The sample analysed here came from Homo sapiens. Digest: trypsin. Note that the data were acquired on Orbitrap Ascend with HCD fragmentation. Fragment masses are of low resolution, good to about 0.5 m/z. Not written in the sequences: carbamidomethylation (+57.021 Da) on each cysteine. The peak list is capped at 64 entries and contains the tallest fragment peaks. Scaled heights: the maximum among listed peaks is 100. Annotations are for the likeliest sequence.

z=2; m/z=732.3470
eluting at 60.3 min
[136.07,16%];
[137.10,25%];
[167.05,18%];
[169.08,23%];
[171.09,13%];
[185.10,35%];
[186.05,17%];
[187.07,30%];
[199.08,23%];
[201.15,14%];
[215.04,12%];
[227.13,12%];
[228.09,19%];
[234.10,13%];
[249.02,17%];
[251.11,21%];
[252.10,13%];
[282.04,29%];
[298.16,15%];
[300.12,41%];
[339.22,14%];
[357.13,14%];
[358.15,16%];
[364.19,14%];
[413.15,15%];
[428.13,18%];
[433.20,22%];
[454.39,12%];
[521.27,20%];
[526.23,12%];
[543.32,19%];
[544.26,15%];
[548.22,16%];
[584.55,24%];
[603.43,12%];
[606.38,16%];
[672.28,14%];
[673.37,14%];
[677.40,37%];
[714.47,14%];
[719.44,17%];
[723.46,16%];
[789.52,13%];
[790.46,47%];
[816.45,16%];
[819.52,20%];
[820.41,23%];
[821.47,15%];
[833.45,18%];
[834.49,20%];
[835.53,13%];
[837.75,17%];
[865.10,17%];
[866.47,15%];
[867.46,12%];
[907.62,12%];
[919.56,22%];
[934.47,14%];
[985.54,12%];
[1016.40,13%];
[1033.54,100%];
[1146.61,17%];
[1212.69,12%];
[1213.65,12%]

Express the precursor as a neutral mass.
1462.679 Da, from (m/z − 1.00728) × 2.

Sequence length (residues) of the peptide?
12 residues.

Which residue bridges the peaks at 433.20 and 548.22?
Gap: 115.02 | Match: aspartate (D) | Residue mass: 115.03

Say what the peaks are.
* 185.10 = y1
* 199.08 = b2-H2O
* 300.12 = b3-H2O
* 413.15 = b4-H2O
* 433.20 = y3
* 548.22 = y4
* 677.40 = y5
* 723.46 = parent-H2O^2
* 790.46 = y6
* 919.56 = y7
* 1033.54 = y8
* 1146.61 = y9

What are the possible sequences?
1. DTTINEIEDTFR[Label:13C(6)15N(4)] (0.99)